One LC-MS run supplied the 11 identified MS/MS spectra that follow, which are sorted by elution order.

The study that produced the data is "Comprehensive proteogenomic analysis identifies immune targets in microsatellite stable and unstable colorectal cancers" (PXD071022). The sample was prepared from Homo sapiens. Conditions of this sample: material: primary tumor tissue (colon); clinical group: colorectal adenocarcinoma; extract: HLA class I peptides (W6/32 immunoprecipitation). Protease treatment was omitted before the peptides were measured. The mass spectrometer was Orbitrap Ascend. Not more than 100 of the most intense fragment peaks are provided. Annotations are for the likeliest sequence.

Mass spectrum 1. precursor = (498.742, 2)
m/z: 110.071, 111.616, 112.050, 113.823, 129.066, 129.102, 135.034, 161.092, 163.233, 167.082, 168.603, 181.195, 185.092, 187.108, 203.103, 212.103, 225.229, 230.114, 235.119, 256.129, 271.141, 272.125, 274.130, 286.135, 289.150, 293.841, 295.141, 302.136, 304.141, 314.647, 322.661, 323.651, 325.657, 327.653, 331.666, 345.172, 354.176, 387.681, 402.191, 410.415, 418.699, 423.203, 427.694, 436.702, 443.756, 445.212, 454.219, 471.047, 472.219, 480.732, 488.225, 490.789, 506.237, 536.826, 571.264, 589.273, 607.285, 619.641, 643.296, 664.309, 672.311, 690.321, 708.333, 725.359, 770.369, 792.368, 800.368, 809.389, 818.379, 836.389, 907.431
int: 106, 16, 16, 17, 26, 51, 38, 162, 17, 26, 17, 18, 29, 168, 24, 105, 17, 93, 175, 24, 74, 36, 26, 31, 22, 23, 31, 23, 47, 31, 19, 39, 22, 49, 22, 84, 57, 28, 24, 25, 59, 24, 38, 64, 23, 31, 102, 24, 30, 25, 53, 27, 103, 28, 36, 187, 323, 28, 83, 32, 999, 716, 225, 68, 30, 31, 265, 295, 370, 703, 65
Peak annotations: y2 +AA at 161.092 | y3 +Q at 289.150 | b2 +HP at 235.119 | b5 +SPS at 506.237 | b6 +T at 607.285 | b7 +T at 708.333 | b8 +Q at 836.389 | b8++ at 418.699 | b9 +A at 907.431 | b9++ at 454.219 | y3-H2O at 271.141 | y3-NH3 at 272.125 | b5-H2O at 488.225 | b6-H2O at 589.273 | b6-H2O++ at 295.141 | b7-H2O at 690.321 | b8-H2O at 818.379 | b9-H2O++ at 445.212 | int PS-H2O at 167.082 | int PS at 185.092 | int TT at 203.103 | int TQ-H2O at 212.103 | int TQ at 230.114 | Imm-H at 110.071
Interpretation: HPSPSTTQAA (prob. 99%)

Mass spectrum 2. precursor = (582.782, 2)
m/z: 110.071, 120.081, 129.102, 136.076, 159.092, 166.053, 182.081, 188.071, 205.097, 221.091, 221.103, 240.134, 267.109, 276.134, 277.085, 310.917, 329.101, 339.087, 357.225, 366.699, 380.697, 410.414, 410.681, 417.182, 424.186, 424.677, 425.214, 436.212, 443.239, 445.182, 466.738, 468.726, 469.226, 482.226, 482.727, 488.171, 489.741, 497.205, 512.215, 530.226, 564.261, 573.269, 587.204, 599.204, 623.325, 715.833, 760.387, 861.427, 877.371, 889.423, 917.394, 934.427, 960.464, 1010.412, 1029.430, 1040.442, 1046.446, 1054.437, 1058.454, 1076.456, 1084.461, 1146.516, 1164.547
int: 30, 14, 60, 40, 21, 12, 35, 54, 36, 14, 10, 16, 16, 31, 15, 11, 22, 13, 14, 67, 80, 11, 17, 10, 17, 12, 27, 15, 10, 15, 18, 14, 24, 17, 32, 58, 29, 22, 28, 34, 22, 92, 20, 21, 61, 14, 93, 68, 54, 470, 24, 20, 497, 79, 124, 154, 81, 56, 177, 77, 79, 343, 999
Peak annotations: y1 +W at 205.097 | y2 +A at 276.134 | y7++ at 482.727 | b3 +VTR at 357.225 | b5 +HE at 623.325 | b6 +H at 760.387 | b6++ at 380.697 | b7 +E at 889.423 | b8 +A at 960.464 | b7-H2O++ at 436.212 | a7 at 861.427 | prec at 1164.547 | Imm-H at 110.071 | Imm-W at 159.092
Interpretation: VTRHEHEAW (prob. 99%)

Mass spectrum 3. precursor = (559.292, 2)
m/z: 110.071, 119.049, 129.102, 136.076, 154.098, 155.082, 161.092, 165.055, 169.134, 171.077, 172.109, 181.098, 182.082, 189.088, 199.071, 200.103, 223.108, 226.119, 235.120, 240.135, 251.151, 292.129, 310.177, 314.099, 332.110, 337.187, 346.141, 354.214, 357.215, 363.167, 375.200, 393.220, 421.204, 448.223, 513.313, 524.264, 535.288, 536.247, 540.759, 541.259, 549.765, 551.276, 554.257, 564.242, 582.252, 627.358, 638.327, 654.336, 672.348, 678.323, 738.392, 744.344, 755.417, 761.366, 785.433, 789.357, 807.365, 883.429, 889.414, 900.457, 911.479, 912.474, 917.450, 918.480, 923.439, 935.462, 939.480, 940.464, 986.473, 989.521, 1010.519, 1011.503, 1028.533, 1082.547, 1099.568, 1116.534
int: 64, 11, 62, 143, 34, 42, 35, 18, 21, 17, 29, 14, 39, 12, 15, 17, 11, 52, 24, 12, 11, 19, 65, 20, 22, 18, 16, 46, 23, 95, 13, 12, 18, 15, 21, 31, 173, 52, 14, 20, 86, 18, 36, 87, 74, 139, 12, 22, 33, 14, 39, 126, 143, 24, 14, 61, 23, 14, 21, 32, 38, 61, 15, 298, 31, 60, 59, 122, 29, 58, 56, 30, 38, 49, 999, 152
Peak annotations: y2 +AA at 161.092 | y4 +PV at 357.215 | y5 +R at 513.313 | y6 +N at 627.358 | y7 +Q at 755.417 | y8 +Y at 918.480 | y9 +A at 989.521 | b2 +QA at 200.103 | b3 +Y at 363.167 | b6 +QNR at 761.366 | b9 +PVA at 1028.533 | y7-NH3 at 738.392 | b3-NH3 at 346.141 | b6-NH3 at 744.344 | b7-NH3++ at 421.204 | b8-H2O at 939.480 | b8-NH3 at 940.464 | b9-H2O at 1010.519 | b9-NH3 at 1011.503 | a2 at 172.109 | Imm-Y at 136.076
Interpretation: QAYQNRPVAA (prob. 99%)

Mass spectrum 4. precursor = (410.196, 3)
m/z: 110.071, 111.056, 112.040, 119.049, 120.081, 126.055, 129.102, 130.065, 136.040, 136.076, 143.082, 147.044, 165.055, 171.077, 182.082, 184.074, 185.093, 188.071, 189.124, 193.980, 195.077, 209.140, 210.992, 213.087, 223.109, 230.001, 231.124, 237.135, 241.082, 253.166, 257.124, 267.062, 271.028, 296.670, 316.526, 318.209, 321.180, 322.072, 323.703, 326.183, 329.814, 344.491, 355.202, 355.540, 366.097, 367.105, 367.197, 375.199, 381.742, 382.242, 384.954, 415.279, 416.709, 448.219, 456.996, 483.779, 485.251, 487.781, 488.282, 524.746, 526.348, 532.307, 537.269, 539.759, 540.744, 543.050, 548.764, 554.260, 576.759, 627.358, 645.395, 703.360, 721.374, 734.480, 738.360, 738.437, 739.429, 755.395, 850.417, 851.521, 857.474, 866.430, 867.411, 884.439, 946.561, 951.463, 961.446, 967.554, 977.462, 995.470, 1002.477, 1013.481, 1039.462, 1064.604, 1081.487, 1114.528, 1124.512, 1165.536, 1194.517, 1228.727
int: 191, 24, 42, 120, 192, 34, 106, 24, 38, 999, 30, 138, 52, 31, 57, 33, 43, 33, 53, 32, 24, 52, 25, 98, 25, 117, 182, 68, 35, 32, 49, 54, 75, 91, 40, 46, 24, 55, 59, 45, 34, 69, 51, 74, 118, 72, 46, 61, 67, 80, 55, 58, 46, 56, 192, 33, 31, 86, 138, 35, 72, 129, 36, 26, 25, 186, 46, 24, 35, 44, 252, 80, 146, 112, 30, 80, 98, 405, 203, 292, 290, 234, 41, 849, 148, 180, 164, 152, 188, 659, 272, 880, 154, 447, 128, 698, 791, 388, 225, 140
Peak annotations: y1 +Y at 182.082 | y3 +RF at 485.251 | y4++ +R at 321.180 | y5 +N at 755.395 | y6 +E at 884.439 | y7 +E at 1013.481 | y8 +T at 1114.528 | y6-H2O at 866.430 | y6-NH3 at 867.411 | y7-H2O at 995.470 | y8-H2O++ at 548.764 | Imm-F at 120.081 | Imm-Y at 136.076
Interpretation: NTEENRRFY (prob. 99%)

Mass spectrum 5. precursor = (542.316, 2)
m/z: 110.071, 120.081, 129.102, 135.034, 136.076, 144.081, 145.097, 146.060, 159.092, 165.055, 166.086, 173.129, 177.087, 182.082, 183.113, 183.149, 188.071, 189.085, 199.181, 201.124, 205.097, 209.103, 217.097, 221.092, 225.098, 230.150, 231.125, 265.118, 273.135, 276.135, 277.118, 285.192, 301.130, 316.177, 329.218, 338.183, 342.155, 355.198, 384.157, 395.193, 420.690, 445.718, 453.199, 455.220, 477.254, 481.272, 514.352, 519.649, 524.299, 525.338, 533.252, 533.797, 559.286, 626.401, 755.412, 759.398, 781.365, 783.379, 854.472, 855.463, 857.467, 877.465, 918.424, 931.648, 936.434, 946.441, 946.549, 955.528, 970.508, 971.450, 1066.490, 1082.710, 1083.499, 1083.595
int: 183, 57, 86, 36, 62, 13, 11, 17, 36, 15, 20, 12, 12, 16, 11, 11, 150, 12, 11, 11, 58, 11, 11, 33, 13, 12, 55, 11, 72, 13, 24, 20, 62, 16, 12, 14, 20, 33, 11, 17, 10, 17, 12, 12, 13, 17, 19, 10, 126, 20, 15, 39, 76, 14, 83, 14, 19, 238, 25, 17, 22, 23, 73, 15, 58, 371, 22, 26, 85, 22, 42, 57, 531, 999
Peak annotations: y1 +W at 205.097 | y4 +PEK at 559.286 | y6 +PV at 755.412 | y7 +V at 854.472 | y8 +T at 955.528 | b2 +KT at 230.150 | b3 +V at 329.218 | b5 +PV at 525.338 | prec-NH3++ at 533.797 | Imm-W at 159.092
Interpretation: KTVPVPEKW (prob. 90%)

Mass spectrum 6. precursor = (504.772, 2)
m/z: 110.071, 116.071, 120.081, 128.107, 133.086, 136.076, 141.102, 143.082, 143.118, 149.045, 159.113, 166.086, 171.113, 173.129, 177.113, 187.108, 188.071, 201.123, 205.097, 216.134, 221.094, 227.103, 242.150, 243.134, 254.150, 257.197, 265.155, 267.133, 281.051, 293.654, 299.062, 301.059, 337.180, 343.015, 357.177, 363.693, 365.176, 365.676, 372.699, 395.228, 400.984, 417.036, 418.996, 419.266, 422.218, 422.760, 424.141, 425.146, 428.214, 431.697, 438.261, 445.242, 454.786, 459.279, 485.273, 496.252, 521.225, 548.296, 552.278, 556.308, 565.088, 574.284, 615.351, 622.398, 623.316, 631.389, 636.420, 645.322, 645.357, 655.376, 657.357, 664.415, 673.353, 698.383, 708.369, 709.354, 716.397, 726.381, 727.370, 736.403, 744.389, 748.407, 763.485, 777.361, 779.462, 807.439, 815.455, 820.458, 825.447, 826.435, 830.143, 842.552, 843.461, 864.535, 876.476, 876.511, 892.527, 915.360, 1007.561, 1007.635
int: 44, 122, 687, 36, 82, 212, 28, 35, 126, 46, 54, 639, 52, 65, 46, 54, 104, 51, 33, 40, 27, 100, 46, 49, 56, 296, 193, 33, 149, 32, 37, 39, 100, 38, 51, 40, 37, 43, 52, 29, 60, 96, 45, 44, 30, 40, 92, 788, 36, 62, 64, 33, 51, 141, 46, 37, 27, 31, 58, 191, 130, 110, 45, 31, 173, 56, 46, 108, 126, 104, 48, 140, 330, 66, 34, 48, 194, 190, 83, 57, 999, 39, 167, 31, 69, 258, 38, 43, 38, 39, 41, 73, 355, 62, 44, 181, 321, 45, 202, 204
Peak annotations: y1 +F at 166.086 | y2 +V at 265.155 | y7 at 820.458 | b4 at 445.242 | b5 +E at 574.284 | b6 +V at 673.353 | b6++ at 337.180 | b7 +A at 744.389 | b7++ at 372.699 | b8 +V at 843.461 | b4-NH3 at 428.214 | b7-H2O at 726.381 | b7-NH3 at 727.370 | b7-H2O++ at 363.693 | b8-H2O at 825.447 | b8-NH3 at 826.435 | a6 at 645.357 | a7 at 716.397 | int QEV at 357.177 | int KQEV at 485.273 | Imm-F at 120.081
Interpretation: STKQEVAVF (prob. 99%)

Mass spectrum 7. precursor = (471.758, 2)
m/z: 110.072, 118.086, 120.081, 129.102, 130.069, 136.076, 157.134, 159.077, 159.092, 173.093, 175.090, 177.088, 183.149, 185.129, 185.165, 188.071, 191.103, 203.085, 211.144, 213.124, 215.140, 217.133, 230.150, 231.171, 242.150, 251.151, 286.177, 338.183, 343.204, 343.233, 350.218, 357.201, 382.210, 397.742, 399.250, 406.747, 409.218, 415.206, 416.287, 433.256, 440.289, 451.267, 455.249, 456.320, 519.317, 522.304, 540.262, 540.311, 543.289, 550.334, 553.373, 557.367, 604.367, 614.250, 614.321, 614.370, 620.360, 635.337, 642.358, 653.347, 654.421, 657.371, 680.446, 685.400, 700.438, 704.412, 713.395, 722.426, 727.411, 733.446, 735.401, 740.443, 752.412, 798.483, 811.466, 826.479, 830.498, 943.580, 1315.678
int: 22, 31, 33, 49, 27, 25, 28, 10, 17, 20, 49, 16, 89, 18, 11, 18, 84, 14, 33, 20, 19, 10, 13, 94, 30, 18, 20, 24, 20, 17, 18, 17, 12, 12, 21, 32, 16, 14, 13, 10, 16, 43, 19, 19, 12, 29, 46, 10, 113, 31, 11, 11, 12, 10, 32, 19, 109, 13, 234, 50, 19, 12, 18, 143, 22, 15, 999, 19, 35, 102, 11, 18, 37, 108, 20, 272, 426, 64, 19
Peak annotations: y2 +TA at 191.103 | y5 +HLV at 540.311 | y7 +TV at 740.443 | y8 +A at 811.466 | b2 +MA at 203.085 | b5 +TVH at 540.262 | b6 +L at 653.347 | b7 +V at 752.412 | y2-H2O at 173.093 | y5-H2O at 522.304 | y7-H2O at 722.426 | b6-H2O at 635.337 | a2 at 175.090 | Imm-H at 110.072
Interpretation: MATVHLVTA (prob. 90%)

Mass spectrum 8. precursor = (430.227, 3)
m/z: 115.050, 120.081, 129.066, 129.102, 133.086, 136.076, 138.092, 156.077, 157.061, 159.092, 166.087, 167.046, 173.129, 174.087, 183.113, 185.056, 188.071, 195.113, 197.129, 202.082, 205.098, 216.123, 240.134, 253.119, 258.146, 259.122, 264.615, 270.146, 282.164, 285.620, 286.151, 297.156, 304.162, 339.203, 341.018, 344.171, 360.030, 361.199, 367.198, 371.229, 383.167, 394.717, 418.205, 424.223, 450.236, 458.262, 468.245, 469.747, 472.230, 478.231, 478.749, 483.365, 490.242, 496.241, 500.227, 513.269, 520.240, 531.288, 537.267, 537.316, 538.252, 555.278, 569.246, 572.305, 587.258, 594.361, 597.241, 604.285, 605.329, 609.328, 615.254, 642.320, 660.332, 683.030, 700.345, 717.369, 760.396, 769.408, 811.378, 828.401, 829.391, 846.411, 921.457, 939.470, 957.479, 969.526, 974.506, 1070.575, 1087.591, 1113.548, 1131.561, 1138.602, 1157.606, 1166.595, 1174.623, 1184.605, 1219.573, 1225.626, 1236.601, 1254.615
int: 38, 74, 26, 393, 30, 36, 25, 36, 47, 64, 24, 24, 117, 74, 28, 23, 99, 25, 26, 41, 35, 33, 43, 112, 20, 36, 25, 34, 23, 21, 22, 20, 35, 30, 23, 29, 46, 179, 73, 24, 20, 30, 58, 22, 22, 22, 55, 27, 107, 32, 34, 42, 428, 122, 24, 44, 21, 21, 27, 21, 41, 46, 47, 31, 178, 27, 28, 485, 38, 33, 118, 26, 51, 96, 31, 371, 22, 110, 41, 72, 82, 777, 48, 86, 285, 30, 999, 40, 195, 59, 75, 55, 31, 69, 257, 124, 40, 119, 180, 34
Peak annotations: y1 +W at 205.098 | y2 +R at 361.199 | y3 +E at 490.242 | y4 +N at 604.285 | y5 +L at 717.369 | y6 +E at 846.411 | y7 +K at 974.506 | y8 +I at 1087.591 | y9 +S at 1174.623 | b2 +NS at 202.082 | b5 +IKE at 572.305 | y2-NH3 at 344.171 | y3-H2O at 472.230 | y4-NH3 at 587.258 | y5-NH3 at 700.345 | y6-H2O at 828.401 | y6-NH3 at 829.391 | y7-NH3 at 957.479 | y7-H2O++ at 478.749 | y9-NH3 at 1157.606 | b2-NH3 at 185.056 | b3-H2O at 297.156 | b5-NH3 at 555.278 | a2 at 174.087 | prec-H2O+++ at 424.223 | int KE-H2O at 240.134 | int KE at 258.146 | int ER at 286.151 | int IKE at 371.229 | int SIKE at 458.262 | Imm-W at 159.092
Interpretation: NSIKELNERW (prob. 99%)

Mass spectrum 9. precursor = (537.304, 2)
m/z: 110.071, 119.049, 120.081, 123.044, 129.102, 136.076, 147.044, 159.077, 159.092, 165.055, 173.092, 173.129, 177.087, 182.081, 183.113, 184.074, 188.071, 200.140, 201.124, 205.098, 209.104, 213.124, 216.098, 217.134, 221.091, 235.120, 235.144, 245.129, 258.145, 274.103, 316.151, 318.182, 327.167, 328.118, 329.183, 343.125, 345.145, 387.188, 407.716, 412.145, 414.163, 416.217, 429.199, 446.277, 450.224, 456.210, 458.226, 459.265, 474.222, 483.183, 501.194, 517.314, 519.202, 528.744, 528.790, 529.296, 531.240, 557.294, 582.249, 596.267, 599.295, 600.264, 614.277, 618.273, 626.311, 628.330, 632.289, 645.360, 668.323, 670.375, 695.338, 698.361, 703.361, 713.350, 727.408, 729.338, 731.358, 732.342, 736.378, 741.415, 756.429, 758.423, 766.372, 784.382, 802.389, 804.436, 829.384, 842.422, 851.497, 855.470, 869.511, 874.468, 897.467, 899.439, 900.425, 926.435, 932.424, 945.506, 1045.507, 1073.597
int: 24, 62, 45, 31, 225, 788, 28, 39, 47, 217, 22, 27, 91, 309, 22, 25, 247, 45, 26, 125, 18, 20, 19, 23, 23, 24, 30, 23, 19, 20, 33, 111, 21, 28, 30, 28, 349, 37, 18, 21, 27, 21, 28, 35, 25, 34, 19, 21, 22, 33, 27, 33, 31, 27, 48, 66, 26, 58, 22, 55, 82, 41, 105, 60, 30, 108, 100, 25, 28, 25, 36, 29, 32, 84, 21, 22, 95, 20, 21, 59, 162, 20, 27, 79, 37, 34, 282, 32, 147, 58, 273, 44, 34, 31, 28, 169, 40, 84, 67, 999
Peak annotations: y1 +W at 205.098 | y2 +L at 318.182 | y3 +K at 446.277 | y4 +A at 517.314 | y7 +EEV at 874.468 | y8 +A at 945.506 | b2 +KA at 200.140 | b3 +E at 329.183 | b4 +E at 458.226 | b5 +V at 557.294 | b6 +A at 628.330 | b7 +K at 756.429 | b8 +L at 869.511 | y6-H2O at 727.408 | b2-NH3 at 183.113 | b8-H2O at 851.497 | a5 at 529.296 | prec-NH3++ at 528.790 | prec at 1073.597 | Imm-W at 159.092
Interpretation: KAEEVAKLW (prob. 99%)

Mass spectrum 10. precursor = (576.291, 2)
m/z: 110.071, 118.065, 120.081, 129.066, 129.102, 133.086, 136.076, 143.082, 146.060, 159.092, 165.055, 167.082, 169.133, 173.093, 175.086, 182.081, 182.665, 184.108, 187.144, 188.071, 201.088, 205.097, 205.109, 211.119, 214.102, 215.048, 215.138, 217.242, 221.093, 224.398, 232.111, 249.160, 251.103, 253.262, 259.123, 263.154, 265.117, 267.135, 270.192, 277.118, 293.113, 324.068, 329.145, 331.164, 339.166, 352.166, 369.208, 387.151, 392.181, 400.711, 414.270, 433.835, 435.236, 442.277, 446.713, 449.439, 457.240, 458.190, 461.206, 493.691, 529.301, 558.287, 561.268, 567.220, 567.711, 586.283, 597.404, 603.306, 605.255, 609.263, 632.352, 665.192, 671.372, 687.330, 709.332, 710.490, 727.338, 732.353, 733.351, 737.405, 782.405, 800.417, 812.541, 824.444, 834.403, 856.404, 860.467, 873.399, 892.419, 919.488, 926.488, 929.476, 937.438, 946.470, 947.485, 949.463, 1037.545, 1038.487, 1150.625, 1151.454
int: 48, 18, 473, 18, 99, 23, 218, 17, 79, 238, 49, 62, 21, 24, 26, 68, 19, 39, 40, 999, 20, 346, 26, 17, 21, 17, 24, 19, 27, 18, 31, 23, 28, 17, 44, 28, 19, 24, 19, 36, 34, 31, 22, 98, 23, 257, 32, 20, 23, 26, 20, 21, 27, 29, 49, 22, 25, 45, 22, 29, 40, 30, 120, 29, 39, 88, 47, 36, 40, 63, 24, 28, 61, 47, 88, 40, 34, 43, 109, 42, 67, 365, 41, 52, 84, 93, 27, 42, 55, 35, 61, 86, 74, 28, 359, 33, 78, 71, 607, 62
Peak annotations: y1 +W at 205.097 | y2 +F at 352.166 | y8 at 937.438 | y9 +T at 1038.487 | b2 +IT at 215.138 | b4 +KA at 414.270 | b5 +D at 529.301 | b7 +AA at 671.372 | b8 +E at 800.417 | b8++ at 400.711 | b9 +F at 947.485 | b8-H2O at 782.405 | b9-H2O at 929.476 | a2 at 187.144 | a9 at 919.488 | int ADAA at 329.145 | int DAAE at 387.151 | Imm-F at 120.081 | Imm-W at 159.092
Interpretation: ITKADAAEFW (prob. 99%)

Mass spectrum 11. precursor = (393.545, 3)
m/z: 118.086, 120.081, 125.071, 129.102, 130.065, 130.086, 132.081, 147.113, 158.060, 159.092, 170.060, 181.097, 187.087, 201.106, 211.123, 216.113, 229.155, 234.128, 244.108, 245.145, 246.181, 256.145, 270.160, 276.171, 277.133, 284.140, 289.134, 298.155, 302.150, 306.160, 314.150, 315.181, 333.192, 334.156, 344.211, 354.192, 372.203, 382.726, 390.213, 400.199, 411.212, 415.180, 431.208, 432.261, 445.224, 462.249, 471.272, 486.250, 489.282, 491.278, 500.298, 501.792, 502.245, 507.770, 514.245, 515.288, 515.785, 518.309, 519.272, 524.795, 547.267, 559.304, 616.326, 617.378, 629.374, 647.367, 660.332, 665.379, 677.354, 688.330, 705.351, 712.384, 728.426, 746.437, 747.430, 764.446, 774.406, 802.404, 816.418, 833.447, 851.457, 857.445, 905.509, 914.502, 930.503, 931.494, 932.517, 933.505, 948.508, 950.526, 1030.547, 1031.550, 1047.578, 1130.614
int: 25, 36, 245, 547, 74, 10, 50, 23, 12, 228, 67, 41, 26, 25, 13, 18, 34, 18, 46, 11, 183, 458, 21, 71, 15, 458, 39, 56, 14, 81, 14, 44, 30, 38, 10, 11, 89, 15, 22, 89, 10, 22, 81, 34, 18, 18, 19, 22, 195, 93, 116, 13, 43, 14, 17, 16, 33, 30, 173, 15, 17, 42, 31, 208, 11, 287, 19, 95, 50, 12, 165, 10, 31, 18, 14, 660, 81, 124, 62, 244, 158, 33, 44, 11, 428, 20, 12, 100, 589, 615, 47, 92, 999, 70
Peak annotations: y1 +V at 118.086 | y2 +K at 246.181 | y3 +W at 432.261 | y4 +G at 489.282 | y4++ at 245.145 | y5 +K at 617.378 | y6 +F at 764.446 | y6++ at 382.726 | y7 +W at 950.526 | y8 +P at 1047.578 | b3 +MPW at 415.180 | y2-NH3 at 229.155 | y4-H2O at 471.272 | y7-NH3 at 933.505 | y8-NH3 at 1030.547 | y8-NH3++ at 515.785 | a2 at 201.106 | int FKG at 333.192 | int KGW at 372.203 | int PWF at 431.208 | int WFK at 462.249 | int KGWK at 500.298 | int WFKG at 519.272 | int PWFK at 559.304 | int PWFKG at 616.326 | int PWFKGW at 802.404 | Imm-F at 120.081 | Imm-W at 159.092
Interpretation: MPWFKGWKV (prob. 99%)